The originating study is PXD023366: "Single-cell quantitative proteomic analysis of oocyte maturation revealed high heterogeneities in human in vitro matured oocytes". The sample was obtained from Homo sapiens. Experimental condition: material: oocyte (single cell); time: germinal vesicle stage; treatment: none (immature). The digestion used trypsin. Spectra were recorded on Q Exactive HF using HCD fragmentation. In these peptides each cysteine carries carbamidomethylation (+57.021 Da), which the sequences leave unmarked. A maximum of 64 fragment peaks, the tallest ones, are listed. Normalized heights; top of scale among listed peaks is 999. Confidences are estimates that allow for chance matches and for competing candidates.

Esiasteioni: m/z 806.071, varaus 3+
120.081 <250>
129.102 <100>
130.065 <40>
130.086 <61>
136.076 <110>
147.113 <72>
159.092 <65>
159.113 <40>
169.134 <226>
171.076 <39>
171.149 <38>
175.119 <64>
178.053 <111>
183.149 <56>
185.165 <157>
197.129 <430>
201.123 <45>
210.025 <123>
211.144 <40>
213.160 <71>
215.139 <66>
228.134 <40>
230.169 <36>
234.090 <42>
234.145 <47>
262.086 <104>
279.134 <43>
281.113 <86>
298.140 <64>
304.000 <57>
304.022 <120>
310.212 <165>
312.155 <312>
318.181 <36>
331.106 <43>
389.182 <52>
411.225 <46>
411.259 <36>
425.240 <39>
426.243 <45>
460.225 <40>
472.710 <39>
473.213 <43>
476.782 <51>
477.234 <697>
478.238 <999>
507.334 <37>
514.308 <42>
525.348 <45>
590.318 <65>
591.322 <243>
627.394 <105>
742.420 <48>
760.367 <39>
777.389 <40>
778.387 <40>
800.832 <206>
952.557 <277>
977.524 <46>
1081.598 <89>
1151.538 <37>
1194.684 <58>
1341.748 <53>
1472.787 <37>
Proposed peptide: CTSNPAEIAMFLEPLDLPNKR (very strong)
PTMs: only the fixed ones
Molecular formula: C105H170N28O33S2
Theoretical neutral mass: 2415.1927 Da
Intensity explained: 19%
Backbone bonds with an ion: 11 of 20
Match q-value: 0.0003
Species: Homo sapiens
Neutral mass: 2415.191 Da
Order not shown by the fragments: C1-T2, S3-N4, P5-A9, P14-L15, P18-K20
Assigned peaks:
120.081	immonium F
175.119	y1
234.090	a2
262.086	b2
331.106	b3-H2O
476.782	y8(2+)
514.308	y4
627.394	y5
742.420	y6
952.557	y8
977.524	y17(2+)
1081.598	y9
1194.684	y10
1341.748	y11
1472.787	y12